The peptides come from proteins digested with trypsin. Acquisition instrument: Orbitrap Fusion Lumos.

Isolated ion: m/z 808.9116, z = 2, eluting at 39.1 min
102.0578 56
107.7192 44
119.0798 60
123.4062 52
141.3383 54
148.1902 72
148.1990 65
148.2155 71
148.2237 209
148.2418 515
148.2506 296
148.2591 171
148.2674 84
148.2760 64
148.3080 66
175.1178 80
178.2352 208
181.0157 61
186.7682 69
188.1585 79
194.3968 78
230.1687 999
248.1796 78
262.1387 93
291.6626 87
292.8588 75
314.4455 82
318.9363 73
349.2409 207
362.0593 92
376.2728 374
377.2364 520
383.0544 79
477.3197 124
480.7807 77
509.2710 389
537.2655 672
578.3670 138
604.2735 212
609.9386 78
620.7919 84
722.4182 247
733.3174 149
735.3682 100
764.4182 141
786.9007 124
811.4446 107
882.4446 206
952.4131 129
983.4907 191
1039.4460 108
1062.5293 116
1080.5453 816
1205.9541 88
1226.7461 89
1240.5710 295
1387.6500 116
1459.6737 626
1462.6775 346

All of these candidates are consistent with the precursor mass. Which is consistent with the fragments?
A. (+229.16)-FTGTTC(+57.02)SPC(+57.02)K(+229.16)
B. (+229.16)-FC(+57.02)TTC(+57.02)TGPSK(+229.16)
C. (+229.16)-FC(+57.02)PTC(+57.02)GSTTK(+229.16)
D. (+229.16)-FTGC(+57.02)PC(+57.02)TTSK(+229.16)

C, (+229.16)-FC(+57.02)PTC(+57.02)GSTTK(+229.16).

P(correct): 0.99
Marked peaks:
230.1687  whole tag
349.2409  a1
376.2728  y1
377.2364  b1
477.3197  y2
509.2710  a2
537.2655  b2
578.3670  y3
620.7919  y9++
722.4182  y5
735.3682  b4
882.4446  y6
952.4131  b6
983.4907  y7
1039.4460  b7
1062.5293  y8-H2O
1080.5453  y8
1240.5710  y9